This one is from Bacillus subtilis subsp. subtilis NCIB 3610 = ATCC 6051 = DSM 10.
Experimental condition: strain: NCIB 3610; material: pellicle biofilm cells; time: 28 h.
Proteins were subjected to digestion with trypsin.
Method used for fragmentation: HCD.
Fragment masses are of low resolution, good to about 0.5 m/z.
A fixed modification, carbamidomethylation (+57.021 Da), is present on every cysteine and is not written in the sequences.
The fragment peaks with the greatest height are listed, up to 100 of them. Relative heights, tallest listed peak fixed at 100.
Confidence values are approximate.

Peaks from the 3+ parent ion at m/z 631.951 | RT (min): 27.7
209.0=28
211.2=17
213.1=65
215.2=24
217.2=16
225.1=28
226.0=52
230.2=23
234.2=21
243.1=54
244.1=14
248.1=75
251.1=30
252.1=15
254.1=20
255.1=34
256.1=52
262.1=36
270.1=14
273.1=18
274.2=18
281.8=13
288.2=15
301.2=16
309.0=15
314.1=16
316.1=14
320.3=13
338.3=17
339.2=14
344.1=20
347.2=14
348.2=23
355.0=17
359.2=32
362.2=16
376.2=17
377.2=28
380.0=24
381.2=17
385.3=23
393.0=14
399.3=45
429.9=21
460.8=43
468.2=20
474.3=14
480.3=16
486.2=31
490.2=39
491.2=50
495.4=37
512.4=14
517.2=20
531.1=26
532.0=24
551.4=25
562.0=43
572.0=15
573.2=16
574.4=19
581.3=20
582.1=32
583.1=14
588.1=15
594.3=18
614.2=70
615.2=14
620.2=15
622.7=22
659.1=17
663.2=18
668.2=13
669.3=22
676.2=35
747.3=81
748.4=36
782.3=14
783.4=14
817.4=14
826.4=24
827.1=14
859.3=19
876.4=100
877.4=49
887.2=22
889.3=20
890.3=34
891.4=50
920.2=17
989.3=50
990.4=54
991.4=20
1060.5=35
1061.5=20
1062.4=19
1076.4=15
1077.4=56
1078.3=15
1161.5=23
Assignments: b2-NH3 (226.0), b2 (243.1), y2 (262.1), y4++ (281.8), y3 (399.3), y8++ (495.4), b10++ (574.4), y10++ (581.3), y5 (676.2), y6 (747.3), y14++ (826.4), y7 (876.4), y7 isotope (877.4), y8 (989.3), y9 (1060.5), y9 isotope (1061.5), y10 (1161.5)
Putative peptide: QNPDYDTALEANYHSR
Probability correct: 99%
PTMs: none; Intensity explained: 26%; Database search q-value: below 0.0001; Protein's organism: Bacillus subtilis; Residues the ladder does not order: Q1-N2, P3-D6, S15-R16